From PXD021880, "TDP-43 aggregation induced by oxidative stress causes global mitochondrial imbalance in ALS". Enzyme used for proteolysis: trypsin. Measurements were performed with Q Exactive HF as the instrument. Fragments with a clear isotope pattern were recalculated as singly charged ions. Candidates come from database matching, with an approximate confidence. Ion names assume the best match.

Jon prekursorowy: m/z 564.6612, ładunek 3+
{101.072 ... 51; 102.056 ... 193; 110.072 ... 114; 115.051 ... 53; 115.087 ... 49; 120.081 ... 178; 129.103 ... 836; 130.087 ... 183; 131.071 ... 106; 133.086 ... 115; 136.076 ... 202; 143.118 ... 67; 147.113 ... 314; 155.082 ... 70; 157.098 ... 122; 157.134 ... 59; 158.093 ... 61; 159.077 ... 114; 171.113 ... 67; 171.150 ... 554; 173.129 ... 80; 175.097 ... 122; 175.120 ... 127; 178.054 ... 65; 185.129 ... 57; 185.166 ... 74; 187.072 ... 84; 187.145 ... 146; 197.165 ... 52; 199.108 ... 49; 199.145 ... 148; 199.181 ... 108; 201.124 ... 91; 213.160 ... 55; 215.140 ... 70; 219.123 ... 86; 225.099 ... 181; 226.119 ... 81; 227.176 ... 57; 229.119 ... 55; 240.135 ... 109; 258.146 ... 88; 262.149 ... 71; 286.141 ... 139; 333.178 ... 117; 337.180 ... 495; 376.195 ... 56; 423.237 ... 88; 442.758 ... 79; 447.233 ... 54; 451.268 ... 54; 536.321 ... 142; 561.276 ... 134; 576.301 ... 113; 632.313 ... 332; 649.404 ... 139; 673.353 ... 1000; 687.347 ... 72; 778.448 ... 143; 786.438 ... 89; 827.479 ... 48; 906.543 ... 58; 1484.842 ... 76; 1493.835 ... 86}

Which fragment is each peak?
- 147.113: y1+ +K
- 333.178: y3+ +GE
- 576.301: y6+ +GSV
- 673.353: y7+ +P
- 337.180: y7++
- 786.438: y8+ +L
- 1493.835: y14+
- 199.145: b2+ +VV
- 423.237: b4+ +SH
- 536.321: b5+ +L
- 649.404: b6+ +I
- 778.448: b7+ +E
- 906.543: b8+ +K
- 129.103: y1-H2O+
- 130.087: y1-NH3+
- 258.146: y2-H2O+
- 171.150: a2+
- 155.082: int PG
- 157.098: int VG
- 159.077: int GE-CO
- 187.072: int GE
- 199.181: int LI-CO
- 225.099: int SH
- 227.176: int LI
- 286.141: int VGE
- 451.268: int SHLI
- 102.056: Imm-E
- 110.072: Imm-H

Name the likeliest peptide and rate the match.
* VVSHLIEKLPGSVGEK, 99%